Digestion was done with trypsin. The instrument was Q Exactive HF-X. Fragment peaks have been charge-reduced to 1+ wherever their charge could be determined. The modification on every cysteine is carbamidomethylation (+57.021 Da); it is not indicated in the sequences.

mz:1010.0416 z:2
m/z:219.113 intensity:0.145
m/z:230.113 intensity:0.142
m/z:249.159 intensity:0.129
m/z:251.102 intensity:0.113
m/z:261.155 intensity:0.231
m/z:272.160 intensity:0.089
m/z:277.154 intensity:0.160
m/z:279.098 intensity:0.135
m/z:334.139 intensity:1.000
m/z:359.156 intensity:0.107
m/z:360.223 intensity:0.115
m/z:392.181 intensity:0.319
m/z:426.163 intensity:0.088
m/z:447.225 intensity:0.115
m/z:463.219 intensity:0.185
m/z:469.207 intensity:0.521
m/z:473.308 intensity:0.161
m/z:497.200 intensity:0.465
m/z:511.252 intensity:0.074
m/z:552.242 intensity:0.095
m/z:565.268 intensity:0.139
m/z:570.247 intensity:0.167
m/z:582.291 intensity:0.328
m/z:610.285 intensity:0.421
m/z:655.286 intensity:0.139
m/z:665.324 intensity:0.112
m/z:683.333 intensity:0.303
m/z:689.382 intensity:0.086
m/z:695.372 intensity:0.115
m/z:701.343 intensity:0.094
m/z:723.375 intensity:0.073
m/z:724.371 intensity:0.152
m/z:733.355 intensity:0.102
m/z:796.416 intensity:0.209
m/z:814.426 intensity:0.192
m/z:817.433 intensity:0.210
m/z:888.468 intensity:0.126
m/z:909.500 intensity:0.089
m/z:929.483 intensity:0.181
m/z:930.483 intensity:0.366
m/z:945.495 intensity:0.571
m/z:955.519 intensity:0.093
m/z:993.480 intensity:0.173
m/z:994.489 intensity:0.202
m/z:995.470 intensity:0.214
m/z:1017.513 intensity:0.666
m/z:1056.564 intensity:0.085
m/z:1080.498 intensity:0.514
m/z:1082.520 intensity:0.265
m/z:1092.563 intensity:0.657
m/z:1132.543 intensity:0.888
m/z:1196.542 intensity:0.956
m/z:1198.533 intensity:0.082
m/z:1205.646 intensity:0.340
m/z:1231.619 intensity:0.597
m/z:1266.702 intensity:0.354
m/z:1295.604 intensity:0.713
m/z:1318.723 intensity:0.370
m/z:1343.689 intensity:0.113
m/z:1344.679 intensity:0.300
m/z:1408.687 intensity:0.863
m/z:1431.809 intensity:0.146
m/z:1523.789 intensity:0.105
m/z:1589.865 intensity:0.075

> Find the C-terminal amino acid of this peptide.
Lysine, K.

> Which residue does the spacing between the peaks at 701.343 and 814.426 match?
Measured gap 113.083 versus residue mass 113.084: a match to leucine or isoleucine (L/I).

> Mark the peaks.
[(261.155, "y2"), (360.223, "y3"), (473.308, "y4"), (689.382, "y6"), (817.433, "y8"), (888.468, "y9"), (945.495, "y10"), (1092.563, "y11"), (1205.646, "y12"), (1318.723, "y13"), (1431.809, "y14"), (1589.865, "y16"), (230.113, "b3"), (359.156, "b4"), (701.343, "b8"), (814.426, "b9"), (469.207, "b6-H2O"), (570.247, "b7-H2O"), (683.333, "b8-H2O"), (796.416, "b9-H2O"), (909.500, "b10-H2O"), (1056.564, "b11-H2O"), (272.160, "int GTL")]

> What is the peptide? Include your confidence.
TGAEAGTLLLFGAGATDIVNK, very high, 99%

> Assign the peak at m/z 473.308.
It is y4 at m/z 473.308: the last 4 residues (IVNK), charge 1+.

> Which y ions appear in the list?
y2, y3, y4, y6, y8, y9, y10, y11, y12, y13, y14 and y16.

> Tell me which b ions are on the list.
b3, b4, b8 and b9.

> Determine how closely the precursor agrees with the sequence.
m/z calculated: 1010.0415. Resulting error: +0.1 ppm.